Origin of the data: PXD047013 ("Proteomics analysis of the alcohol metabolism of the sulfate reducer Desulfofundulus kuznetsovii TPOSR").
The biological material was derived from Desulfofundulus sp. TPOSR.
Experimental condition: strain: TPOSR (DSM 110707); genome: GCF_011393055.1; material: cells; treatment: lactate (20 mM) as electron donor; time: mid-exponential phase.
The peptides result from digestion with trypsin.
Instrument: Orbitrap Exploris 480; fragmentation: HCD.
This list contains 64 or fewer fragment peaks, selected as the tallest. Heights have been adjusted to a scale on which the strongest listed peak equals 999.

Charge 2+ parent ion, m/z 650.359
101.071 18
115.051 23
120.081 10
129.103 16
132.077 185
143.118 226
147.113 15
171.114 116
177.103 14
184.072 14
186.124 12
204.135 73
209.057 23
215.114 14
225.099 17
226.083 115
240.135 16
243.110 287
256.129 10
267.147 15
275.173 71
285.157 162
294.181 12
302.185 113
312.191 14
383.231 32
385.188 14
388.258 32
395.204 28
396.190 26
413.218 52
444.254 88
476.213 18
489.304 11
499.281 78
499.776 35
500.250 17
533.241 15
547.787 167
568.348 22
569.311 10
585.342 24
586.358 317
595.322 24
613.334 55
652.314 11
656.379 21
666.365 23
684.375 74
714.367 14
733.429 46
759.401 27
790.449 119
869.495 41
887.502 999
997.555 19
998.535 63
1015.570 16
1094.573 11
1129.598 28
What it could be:
#1 GINQPGFPTLAGK: 99%
PTMs: none
Intensity explained: 77%
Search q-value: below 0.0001
Precursor neutral mass: 1298.703 Da
Residues whose order the peaks leave open: G1-I2
Peak labels:
147.113: y1
204.135: y2
275.173: y3
388.258: y4
489.304: y5
586.358: y6
733.429: y7
790.449: y8
887.502: y9
444.254: y9²⁺
1015.570: y10
1129.598: y11
171.114: b2
285.157: b3
413.218: b4
714.367: b7
129.103: y1-H2O
186.124: y2-H2O
568.348: y6-H2O
869.495: y9-H2O
997.555: y10-H2O
998.535: y10-NH3
499.281: y10-H2O²⁺
499.776: y10-NH3²⁺
613.334: y12-NH3²⁺
267.147: b3-H2O
395.204: b4-H2O
396.190: b4-NH3
143.118: a2
215.114: int. NQ-CO
243.110: int. NQ
294.181: int. PTL-H2O
312.191: int. PTL
383.231: int. PTLA
500.250: int. PGFPT
101.071: imm Q
120.081: imm F